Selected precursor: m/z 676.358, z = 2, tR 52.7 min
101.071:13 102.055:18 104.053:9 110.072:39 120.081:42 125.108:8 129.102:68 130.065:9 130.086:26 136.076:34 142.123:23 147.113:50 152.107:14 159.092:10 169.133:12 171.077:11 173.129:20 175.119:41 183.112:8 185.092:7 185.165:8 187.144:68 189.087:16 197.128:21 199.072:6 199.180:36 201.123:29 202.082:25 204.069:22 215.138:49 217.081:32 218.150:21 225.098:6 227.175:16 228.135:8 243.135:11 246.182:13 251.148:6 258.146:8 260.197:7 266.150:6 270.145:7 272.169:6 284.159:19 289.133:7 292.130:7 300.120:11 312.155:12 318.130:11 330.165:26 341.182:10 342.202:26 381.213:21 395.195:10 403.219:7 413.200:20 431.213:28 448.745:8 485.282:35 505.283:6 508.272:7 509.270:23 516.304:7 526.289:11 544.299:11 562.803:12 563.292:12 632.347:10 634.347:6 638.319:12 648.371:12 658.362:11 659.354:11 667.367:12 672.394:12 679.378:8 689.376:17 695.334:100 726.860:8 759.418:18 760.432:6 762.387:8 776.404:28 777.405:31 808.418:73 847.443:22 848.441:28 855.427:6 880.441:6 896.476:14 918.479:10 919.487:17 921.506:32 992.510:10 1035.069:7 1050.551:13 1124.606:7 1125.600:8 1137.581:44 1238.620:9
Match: LTSELLGEGAYAK
ID confidence: 99%
Theoretical neutral mass: 1350.7031 Da
Intensity explained: 48%
Protein match: MAP kinase-interacting serine/threonine-protein kinase 1 (MKNK1, Q9BUB5)
Protein positions: 50-62
Neutral mass: 1350.701 Da
Interpreted peaks: 147.113 is y1, 218.150 is y2, 381.213 is y3, 509.270 is y5, 638.319 is y6, 695.334 is y7, 808.418 is y8, 921.506 is y9, 1050.551 is y10, 1137.581 is y11, 1238.620 is y12, 215.138 is b2, 431.213 is b4, 544.299 is b5, 129.102 is y1-H2O, 130.086 is y1-NH3, 201.123 is y2-NH3, 197.128 is b2-H2O, 284.159 is b3-H2O, 413.200 is b4-H2O, 526.289 is b5-H2O, 187.144 is a2, 403.219 is a4, 516.304 is a5, 292.130 is int. GAY, 300.120 is int. TSE-H2O, 312.155 is int. SEL-H2O, 318.130 is int. TSE, 330.165 is int. SEL, 102.055 is imm. E, 136.076 is imm. Y

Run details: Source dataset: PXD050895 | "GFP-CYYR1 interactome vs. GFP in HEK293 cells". Origin (species): Homo sapiens. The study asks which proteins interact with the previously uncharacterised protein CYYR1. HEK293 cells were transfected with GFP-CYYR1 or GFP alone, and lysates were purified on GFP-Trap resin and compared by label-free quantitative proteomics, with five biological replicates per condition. Sample details: strain: HEK293; material: cell lysate; extract: GFP-Trap affinity pull-down. The proteins had been digested by trypsin. Precursors were fragmented using HCD; instrument: Q Exactive HF-X.